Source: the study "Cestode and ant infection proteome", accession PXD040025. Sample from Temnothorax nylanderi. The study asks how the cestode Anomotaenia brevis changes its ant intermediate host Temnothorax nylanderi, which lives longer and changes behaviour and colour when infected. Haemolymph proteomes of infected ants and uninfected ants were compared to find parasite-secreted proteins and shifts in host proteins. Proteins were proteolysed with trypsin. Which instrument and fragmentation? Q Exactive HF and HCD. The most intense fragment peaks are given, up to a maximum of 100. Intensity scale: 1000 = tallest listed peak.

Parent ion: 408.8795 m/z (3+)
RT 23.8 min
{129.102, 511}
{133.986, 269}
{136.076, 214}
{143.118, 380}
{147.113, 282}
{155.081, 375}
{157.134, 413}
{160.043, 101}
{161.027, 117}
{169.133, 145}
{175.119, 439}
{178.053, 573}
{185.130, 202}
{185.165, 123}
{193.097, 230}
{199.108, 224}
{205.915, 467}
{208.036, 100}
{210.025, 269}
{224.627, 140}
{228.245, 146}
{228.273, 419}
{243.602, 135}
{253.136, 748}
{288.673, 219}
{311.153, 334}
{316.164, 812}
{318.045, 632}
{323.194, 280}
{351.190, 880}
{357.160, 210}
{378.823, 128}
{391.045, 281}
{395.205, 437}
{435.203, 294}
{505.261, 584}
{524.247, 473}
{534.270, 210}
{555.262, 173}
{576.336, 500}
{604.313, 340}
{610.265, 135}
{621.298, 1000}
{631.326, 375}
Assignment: [+57.0215]-RHPGVPEGYR [0.55] or RH[+57.0215]PGVPEGYR [0.20] or something unlisted [0.25]
Explained peaks, taking the likeliest candidate: 621.298 y5, 351.190 b2, 253.136 b4++, 505.261 b4, 524.247 y4, 175.119 y1, 395.205 y3, 311.153 y5++, 323.194 a2, 136.076 immonium Y, 224.627 b3++